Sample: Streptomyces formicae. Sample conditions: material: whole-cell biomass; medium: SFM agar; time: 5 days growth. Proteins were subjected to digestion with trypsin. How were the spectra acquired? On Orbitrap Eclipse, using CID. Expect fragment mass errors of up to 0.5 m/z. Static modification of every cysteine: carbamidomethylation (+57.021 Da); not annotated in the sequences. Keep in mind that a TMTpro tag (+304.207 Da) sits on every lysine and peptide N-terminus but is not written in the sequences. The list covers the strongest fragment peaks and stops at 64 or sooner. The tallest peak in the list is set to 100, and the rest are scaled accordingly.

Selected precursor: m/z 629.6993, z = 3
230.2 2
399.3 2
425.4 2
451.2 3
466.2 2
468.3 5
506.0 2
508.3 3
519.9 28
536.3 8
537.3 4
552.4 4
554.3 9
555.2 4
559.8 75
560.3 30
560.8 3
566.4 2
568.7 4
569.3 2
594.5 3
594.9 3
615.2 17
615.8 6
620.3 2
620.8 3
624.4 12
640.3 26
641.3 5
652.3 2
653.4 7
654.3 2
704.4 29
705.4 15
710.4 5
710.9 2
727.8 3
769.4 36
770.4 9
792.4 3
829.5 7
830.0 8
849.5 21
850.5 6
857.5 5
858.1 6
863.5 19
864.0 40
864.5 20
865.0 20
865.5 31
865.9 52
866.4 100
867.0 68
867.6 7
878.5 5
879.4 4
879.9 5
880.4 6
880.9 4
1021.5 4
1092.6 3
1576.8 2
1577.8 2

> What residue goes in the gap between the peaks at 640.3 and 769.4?
That is a gap of 129.1, so it matches glutamate (E) (residue mass 129.0).

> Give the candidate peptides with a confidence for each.
YGDELRPVTTK
Reliability: 99%

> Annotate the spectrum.
y1+ at 451.2; b1+ at 468.3; b6++ at 519.9; y2+ at 552.4; y7++ at 559.8; y8-H2O++ at 615.2; y8++ at 624.4; b3+ at 640.3; b3+ M+1 at 641.3; y3+ at 653.4; y3+ M+1 at 654.3; b4+ at 769.4; b4+ M+1 at 770.4; y5+ at 849.5; y5+ M+1 at 850.5; b5-H2O+ at 864.5; b6-NH3+ at 1021.5

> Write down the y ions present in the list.
y1, y2, y3, y5, y7 and y8.

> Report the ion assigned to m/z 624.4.
That's y8++ at m/z 624.4, in other words the last 8 residues (ELRPVTTK), charge 2+.

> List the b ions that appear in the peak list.
b1, b3, b4 and b6.